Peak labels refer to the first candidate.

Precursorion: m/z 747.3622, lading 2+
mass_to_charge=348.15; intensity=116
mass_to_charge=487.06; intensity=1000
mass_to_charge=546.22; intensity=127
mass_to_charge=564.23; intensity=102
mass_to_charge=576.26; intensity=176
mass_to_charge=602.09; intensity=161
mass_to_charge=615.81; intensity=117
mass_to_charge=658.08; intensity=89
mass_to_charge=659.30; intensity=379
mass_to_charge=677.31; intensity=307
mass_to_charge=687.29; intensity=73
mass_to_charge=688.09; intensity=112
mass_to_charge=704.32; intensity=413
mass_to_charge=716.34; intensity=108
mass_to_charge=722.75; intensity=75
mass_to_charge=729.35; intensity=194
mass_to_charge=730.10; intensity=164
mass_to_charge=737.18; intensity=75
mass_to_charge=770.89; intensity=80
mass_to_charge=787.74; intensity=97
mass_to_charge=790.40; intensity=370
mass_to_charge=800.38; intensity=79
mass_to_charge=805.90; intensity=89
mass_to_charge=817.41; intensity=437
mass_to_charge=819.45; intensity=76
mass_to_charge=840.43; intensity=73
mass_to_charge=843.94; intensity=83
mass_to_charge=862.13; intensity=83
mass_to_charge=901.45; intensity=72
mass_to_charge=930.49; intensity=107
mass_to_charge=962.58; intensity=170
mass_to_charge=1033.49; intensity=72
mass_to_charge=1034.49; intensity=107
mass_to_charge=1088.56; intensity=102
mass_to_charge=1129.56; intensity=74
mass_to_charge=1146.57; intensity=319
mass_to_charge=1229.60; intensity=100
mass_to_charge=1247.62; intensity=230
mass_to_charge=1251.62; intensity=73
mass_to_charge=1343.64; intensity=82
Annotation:
mz,ion
348.15,y_3 +TNN
576.26,y_5 +DL
704.32,y_6 +Q
817.41,y_7 +L
930.49,y_8 +L
1088.56,y_10 +GT
1251.62,y_11 +Y
564.23,b_5
677.31,b_6 +L
790.40,b_7 +L
1033.49,b_9 +QD
1146.57,b_10 +L
1247.62,b_11 +T
687.29,y_6-NH3
800.38,y_7-NH3
546.22,b_5-H2O
659.30,b_6-H2O
1229.60,b_11-H2O
1343.64,b_12-H2O
Peptide matches:
1. (ac)-AEYGTLLQDLTNN	99%
PTMs: acetylation on the N-terminus
Elemental formula: C64H100N16O25
Monoisotopic mass: 1492.7046 Da
Cleavages seen: 9 of 12
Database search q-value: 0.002
Source protein: Astrocytic phosphoprotein PEA-15 (PEA15, Q15121)
Protein positions: 2-14
Precursor neutral mass: 1492.710 Da
Order taken from the database: A1-E2, G4-T5

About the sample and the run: The analysed material came from Homo sapiens. Sample conditions: material: CUSA fluid from 5-ALA negative periphery; clinical group: newly diagnosed glioblastoma; extract: <10 kDa filtrate, intact peptides (FASP); pooling: pooled across patients. Undigested sample; no protease applied. Note that the instrument was LTQ Orbitrap Elite.